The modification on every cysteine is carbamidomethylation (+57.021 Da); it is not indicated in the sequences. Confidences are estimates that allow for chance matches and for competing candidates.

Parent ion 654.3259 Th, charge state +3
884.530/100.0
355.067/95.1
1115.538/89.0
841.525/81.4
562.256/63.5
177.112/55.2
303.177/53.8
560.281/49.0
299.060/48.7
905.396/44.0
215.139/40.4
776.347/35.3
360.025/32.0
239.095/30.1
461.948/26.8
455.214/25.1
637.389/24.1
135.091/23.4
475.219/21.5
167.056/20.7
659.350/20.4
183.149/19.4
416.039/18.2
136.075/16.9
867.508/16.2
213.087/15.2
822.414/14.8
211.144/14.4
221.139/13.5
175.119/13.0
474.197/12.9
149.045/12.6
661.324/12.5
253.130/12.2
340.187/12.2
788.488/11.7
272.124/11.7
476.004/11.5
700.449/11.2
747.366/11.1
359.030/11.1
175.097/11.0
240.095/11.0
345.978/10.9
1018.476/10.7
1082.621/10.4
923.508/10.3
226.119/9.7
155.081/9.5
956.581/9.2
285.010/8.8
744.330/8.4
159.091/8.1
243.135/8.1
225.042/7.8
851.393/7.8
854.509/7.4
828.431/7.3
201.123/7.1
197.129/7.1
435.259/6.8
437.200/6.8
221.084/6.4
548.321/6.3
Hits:
1) ATAAEVFGVPLEDVSGDQR 0.99
PTMs: none; Molecular formula: C84H133N23O31; Calculated mass: 1959.9538 Da; Intensity explained: 30%; Protein match: DNA polymerase I (polA, Q9HT80); Taxon: Pseudomonas aeruginosa; Neutral mass: 1959.956 Da; Order not fixed by the main ion series: A1-G8, G16-D17
Interpreted peaks:
b2-H2O 155.081
y1 175.119
b3-H2O 226.119
internal-AAE 272.124
y2 303.177
internal-PLE 340.187
internal-PLED 455.214
y4 475.219
y5 562.256
y6 661.324
b8 747.366
y7 776.347
b9-H2O 828.431
y8 905.396
y9 1018.476
y10 1115.538

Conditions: The sample was prepared from Pseudomonas aeruginosa BWHPSA046. Sample conditions: strain: PAO1; material: total cell lysate; extract: streptavidin enrichment of desthiobiotin-clicked proteins. The peptides come from proteins digested with trypsin. Instrument = Q Exactive Plus. Peaks come from MaxQuant's processed lists, in which most multiply charged fragments are given as 1+.